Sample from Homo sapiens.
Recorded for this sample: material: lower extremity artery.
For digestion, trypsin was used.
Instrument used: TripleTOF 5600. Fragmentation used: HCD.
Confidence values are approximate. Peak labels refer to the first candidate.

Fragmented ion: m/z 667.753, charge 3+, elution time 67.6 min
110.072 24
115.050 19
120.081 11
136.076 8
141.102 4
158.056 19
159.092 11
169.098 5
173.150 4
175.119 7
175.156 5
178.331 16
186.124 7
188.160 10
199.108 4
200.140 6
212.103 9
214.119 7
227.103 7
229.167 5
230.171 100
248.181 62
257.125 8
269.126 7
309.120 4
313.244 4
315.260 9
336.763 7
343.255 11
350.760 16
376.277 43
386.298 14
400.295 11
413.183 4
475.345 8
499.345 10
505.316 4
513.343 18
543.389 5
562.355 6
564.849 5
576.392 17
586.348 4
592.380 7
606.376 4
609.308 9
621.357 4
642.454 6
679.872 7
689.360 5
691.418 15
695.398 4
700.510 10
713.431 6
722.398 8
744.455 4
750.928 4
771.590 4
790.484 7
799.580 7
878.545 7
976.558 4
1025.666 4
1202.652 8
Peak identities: 376.277 y1, 475.345 y2, 576.392 y3, 691.418 y4, 790.484 y5, 976.558 y6, 1202.652 y8, 343.255 b1, 700.510 b2, 350.760 b2(2+), 799.580 b3, 400.295 b3(2+), 1025.666 b5, 513.343 b5(2+), 606.376 b6(2+), 713.431 b8(2+), 315.260 a1, 771.590 a3, 413.183 int(PEW), 159.092 immonium W, 230.171 tag ion
Proposed sequence: [TMT6plex]-LK[TMT6plex]VPEWVDTVK[TMT6plex]
Assignment confidence: 99%
PTMs: a TMT 6/10/11-plex tag on the N-terminus, a TMT 6/10/11-plex tag on K2 and a TMT 6/10/11-plex tag on K11
Chemical formula: C86[13C]12H160N17[15N]3O23
Cleavages seen: 9 of 10
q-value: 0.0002
From protein: Small ribosomal subunit protein eS19 (RPS19, P39019)
Protein positions: 28-38
Species: Homo sapiens
Neutral mass: 2000.237 Da